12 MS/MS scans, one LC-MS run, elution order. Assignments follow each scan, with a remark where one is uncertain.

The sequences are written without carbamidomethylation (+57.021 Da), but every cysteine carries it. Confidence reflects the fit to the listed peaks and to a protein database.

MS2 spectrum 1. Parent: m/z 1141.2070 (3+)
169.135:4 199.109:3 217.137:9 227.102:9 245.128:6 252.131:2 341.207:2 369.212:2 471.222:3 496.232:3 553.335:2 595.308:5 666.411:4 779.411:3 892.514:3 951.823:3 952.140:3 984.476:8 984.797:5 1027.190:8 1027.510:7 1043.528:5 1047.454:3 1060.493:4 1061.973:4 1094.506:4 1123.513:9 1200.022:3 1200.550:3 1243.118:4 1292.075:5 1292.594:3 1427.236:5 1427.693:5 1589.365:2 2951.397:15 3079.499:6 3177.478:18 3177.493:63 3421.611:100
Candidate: LMPEPTAVALLYAQQQQQLMHDNMGS(+79.97)GIEK
Match confidence: 0.85
Molecular formula: C144H234N39O49PS3
Monoisotopic mass: 3420.5917 Da
Bond coverage: 6 of 29
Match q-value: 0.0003
Residues whose order the peaks leave open: L1-M2, P3-E4, T6-V8, A9-L10, L11-Y12, A13-K30
Matched peaks: y18(2+) 1061.973, y20(2+) 1200.022, y22(2+) 1292.075, y25(2+) 1427.693, y26 2951.397, y28 3177.478, b2 245.128, b4 471.222, y19-H3PO4(2+) 1094.506, y22-H3PO4(2+) 1243.118, y28-H3PO4 3079.499, b29-H3PO4 3177.493, a2 217.137, precursor 3421.611, int PT 199.109, int PE 227.102, int PTAV 369.212, int PTAVAL 553.335, int PEPTAV 595.308

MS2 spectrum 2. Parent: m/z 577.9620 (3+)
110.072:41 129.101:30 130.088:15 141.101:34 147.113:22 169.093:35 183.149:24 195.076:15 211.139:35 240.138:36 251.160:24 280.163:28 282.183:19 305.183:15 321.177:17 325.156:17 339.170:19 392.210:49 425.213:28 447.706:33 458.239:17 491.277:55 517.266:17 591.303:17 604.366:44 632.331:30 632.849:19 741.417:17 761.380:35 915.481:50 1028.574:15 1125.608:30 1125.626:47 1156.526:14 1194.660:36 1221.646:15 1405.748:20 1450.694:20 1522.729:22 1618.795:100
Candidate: LPAASS(+79.97)PLSSHLVSSAK
Match confidence: 0.80
Other contenders: LPAAS(+79.97)SPLSSHLVSSAK 0.20
The site of the modification is ambiguous.
Matched peaks under the best match: y1 147.113, y3 305.183, y4 392.210, y5 491.277, y6 604.366, y7 741.417, y9 915.481, y10 1028.574, y11 1125.626, y14 1450.694, y15(2+) 761.380, y16 1618.795, b3 282.183, y1-H2O 129.101, y1-NH3 130.088, y12-H3PO4 1194.660, a2 183.149, int LSSH 425.213, imm. H 110.072

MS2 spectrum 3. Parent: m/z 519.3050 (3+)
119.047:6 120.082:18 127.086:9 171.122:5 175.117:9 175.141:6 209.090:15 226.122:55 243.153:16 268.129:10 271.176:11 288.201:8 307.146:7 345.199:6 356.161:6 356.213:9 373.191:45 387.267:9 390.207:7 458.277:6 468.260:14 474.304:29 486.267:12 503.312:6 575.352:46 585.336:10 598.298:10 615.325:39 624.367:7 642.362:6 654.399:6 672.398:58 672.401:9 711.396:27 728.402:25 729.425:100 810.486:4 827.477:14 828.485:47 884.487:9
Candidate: NKPQFLVGPTSVLR
Match confidence: 0.99
Molecular formula: C71H118N20O19
Monoisotopic mass: 1554.8882 Da
Bond coverage: 10 of 13
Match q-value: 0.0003
Residues whose order the peaks leave open: N1-Q4
Matched peaks: y1 175.117, y2 288.201, y3 387.267, y4 474.304, y5 575.352, y6 672.401, y7 729.425, y8 828.485, b4 468.260, b5 615.325, b6 728.402, b7 827.477, b8 884.487, y2-NH3 271.176, y6-H2O 654.399, y7-H2O(2+) 356.213, y8-H2O 810.486, b2-NH3 226.122, b5-NH3 598.298, b6-NH3 711.396, int PQFL 486.267, int PQFLV 585.336, int PQFLVG 642.362, imm. F 120.082

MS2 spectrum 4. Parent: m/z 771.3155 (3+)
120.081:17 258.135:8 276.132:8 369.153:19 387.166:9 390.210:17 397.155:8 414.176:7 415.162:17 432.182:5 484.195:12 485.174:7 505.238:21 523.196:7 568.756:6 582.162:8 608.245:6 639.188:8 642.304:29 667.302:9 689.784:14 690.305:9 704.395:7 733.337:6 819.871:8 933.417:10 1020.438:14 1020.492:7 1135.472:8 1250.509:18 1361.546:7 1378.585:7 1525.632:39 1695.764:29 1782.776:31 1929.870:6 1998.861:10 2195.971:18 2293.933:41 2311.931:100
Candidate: QSS(+79.97)FSGLFQDDSYQHDTNR
Match confidence: 0.50
Other contenders: QS(+79.97)SFSGLFQDDSYQHDTNR 0.40; QSSFS(+79.97)GLFQDDSYQHDTNR 0.10
The site of the modification is ambiguous.
Matched peaks under the best match: y3 390.210, y4 505.238, y5 642.304, y7 933.417, y8 1020.438, y9 1135.472, y10 1250.509, y11 1378.585, y11(2+) 689.784, y12 1525.632, y13(2+) 819.871, y14 1695.764, y15 1782.776, y16 1929.870, y11-NH3 1361.546, y17-H3PO4 1998.861, b4-H3PO4 432.182, precursor 2311.931, imm. F 120.081

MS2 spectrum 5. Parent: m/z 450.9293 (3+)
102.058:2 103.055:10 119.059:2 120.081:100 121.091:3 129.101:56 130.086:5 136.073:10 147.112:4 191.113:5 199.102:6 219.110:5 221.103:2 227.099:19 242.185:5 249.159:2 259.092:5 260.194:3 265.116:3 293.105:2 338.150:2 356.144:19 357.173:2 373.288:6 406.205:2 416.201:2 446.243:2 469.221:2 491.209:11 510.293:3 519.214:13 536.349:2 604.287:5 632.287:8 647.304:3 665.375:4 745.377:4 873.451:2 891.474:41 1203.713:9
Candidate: FALKPEEYILK
Match confidence: 0.99
Molecular formula: C66H103N13O17
Monoisotopic mass: 1349.7595 Da
Bond coverage: 9 of 10
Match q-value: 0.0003
Residues whose order the peaks leave open: P5-E6
Matched peaks: y1 147.112, y2 260.194, y3 373.288, y4 536.349, y5 665.375, y7 891.474, y7(2+) 446.243, y8(2+) 510.293, y10 1203.713, b2 219.110, y1-H2O 129.101, y1-NH3 130.086, y2-H2O 242.185, int PE 227.099, int EE 259.092, int PEE 356.144, int PEEYI 632.287, int PEEYIL 745.377, imm. F 120.081, imm. Y 136.073

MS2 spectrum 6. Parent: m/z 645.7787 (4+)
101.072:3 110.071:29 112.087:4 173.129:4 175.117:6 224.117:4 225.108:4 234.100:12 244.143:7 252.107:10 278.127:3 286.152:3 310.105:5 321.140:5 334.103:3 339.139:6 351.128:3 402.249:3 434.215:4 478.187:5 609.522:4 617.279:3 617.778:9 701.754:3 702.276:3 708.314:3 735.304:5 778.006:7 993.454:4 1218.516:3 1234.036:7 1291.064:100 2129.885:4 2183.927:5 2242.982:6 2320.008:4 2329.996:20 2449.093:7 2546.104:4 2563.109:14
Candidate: no peptide assigned

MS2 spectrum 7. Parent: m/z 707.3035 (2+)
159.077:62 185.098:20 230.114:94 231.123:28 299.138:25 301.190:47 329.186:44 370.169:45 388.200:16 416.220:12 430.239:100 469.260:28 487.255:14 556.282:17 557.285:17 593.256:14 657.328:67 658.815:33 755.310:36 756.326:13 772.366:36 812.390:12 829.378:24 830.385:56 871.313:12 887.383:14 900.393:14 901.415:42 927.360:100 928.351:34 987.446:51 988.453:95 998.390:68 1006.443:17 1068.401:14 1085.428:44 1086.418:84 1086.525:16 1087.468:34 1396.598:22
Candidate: TGAVSAGDTGS(+79.97)PSAR
Match confidence: 0.95
Molecular formula: C52H89N18O26P
Monoisotopic mass: 1412.5933 Da
Bond coverage: 7 of 14
Residues whose order the peaks leave open: T1-G2, G7-D8, T9-S11, P12-R15
Matched peaks: y4 430.239, y7 755.310, y9 927.360, y10 998.390, y11 1085.428, b2 159.077, b3 230.114, b4 329.186, b5 416.220, b6 487.255, y6-H3PO4 556.282, y7-H3PO4 657.328, y8-H3PO4 772.366, y9-H3PO4 829.378, y11-H3PO4 987.446, y11-NH3 1068.401, y12-H3PO4 1086.525, a4 301.190

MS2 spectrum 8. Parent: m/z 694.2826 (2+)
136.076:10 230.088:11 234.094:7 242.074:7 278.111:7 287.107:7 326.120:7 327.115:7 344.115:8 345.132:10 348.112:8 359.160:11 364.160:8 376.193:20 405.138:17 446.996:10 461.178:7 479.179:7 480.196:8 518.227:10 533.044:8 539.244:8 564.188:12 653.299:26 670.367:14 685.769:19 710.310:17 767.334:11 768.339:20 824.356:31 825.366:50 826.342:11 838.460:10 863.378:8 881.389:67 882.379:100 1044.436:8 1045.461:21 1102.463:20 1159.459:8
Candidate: DGGGGYGGGGGGYGGSR
Match confidence: 0.90
Molecular formula: C55H78N20O23
Monoisotopic mass: 1386.5549 Da
Bond coverage: 8 of 16
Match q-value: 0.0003
Residues whose order the peaks leave open: D1-G5, G14-R17
Matched peaks: y4 376.193, y5 539.244, y7 653.299, y8 710.310, y9 767.334, y10 824.356, y11 881.389, y12 1044.436, b5 344.115, b7 564.188, y4-NH3 359.160, y11-H2O 863.378, precursor-NH3(2+) 685.769, int GGY 278.111, imm. Y 136.076

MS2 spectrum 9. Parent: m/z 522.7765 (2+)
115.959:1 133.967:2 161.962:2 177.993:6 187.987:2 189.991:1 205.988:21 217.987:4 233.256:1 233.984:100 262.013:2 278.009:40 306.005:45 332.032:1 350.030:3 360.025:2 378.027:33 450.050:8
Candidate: VAIM(+15.99)EVNPR
Match confidence: 0.60
Matched peaks: no ion series assigned

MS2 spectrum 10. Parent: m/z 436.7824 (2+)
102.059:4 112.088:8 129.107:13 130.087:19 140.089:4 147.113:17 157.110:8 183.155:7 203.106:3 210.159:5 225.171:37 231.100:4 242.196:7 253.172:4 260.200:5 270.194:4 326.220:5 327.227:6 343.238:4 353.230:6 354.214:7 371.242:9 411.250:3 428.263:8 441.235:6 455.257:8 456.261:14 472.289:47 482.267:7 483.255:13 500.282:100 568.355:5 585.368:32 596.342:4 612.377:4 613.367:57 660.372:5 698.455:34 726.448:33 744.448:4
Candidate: RITELLK
Match confidence: 0.75
Matched peaks: y1 147.113, y2 260.200, b2 270.194, b3 371.242, b4 500.282, b5 613.367, b6 726.448, y1-NH3 130.087, y5-H2O 585.368, y6-H2O 698.455, b3-H2O 353.230, b3-NH3 354.214, b4-H2O 482.267, b4-NH3 483.255, b5-NH3 596.342, a2 242.196, a4 472.289, precursor-NH3(2+) 428.263, imm. R-NH3 112.088

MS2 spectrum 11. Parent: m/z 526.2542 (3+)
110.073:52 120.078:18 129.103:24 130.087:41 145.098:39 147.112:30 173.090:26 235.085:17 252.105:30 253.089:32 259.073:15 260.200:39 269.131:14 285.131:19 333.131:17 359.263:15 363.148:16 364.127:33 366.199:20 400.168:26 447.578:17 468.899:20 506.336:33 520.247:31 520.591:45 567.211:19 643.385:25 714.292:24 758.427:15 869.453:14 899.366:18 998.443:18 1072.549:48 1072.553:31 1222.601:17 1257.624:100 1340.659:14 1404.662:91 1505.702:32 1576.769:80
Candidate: ATM(+15.99)GQGEQDHFVLK
Match confidence: 0.99
Molecular formula: C67H105N19O23S
Monoisotopic mass: 1575.7351 Da
Bond coverage: 10 of 13
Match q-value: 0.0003
Residues whose order the peaks leave open: G4-Q5, G6-Q8
Matched peaks: y1 147.112, y2 260.200, y3 359.263, y4 506.336, y5 643.385, y6 758.427, y9 1072.549, y11 1257.624, y12 1404.662, y13 1505.702, b2 173.090, y1-H2O 129.103, y1-NH3 130.087, y7-NH3 869.453, y12-CH4SO 1340.659, a2 145.098, precursor-H2O(3+) 520.247, imm. H 110.073

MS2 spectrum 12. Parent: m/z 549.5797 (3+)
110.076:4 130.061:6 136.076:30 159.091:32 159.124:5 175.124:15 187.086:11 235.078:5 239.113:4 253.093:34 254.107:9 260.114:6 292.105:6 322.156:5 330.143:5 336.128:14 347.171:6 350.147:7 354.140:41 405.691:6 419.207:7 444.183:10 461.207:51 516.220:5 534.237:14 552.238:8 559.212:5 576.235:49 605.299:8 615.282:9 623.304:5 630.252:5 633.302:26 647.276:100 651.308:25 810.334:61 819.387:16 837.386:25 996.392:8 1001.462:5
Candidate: DHTPTVWYADNGDR
Match confidence: 0.99
Molecular formula: C71H99N21O25
Monoisotopic mass: 1645.7121 Da
Bond coverage: 9 of 13
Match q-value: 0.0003
Residues whose order the peaks leave open: D1-H2, P4-T5, G12-R14
Matched peaks: y3 347.171, y4 461.207, y5 576.235, y6 647.276, y7 810.334, b2 253.093, b3 354.140, b5 552.238, b6 651.308, b7 837.386, y3-NH3 330.143, y4-NH3 444.183, y5-NH3 559.212, y6-NH3 630.252, b2-H2O 235.078, b3-H2O 336.128, b6-H2O 633.302, b7-H2O 819.387, int HT 239.113, int WY-CO 322.156, int WY 350.147, imm. Y 136.076, imm. W 159.091

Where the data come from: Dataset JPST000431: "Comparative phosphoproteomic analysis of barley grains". Recorded for this sample: organism: Hordeum vulgare; material: seed embryo; extract: phosphopeptide enrichment (HAMMOC). The proteins had been digested by trypsin. Mass spectrometer: TripleTOF 5600.